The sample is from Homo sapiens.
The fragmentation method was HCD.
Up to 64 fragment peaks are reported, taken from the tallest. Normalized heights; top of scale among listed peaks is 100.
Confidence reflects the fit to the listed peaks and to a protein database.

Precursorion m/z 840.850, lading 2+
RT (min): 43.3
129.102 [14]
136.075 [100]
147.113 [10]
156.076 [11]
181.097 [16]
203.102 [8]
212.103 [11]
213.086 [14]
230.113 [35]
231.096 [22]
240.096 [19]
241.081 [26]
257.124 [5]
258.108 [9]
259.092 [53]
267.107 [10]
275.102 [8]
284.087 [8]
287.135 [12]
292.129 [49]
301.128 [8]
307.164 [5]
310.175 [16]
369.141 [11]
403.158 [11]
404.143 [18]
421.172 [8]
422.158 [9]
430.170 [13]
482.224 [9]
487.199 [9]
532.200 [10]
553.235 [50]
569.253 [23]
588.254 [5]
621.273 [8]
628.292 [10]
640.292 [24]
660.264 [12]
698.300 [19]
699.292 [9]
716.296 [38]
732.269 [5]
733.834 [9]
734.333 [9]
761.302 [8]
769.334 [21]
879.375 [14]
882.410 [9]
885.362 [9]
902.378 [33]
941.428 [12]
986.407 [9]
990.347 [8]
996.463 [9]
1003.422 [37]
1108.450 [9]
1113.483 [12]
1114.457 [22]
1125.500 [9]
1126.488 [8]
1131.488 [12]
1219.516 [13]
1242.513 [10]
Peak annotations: 230.113 = y2 +PN, 287.135 = y3 +G, 553.235 = y5 +HE, 716.296 = y6 +Y, 902.378 = y7 +W, 1003.422 = y8 +T, 1131.488 = y9 +Q, 259.092 = b2 +EE, 422.158 = b3 +Y, 212.103 = y2-18, 213.086 = y2-17, 885.362 = y7-17, 986.407 = y8-17, 1113.483 = y9-18, 1114.457 = y9-17, 1242.513 = y10-17, 621.273 = y10-18(2+), 241.081 = b2-18, 404.143 = b3-18, 532.200 = b4-18, 660.264 = b5-18, 761.302 = b6-18, 231.096 = a2, 257.124 = int(QQ), 267.107 = int(HE), 292.129 = int(YQ), 301.128 = int(YH), 403.158 = int(EYQ-18), 421.172 = int(EYQ), 430.170 = int(YHE), 588.254 = int(TWYH), 136.075 = imm Y
Possible peptides:
* EEYQQTWYHEGPN | 0.99
Molecular formula: C75H97N19O26; Calculated mass: 1679.6852 Da; Species: Homo sapiens; Order not fixed by the main ion series: H9-E10, P12-N13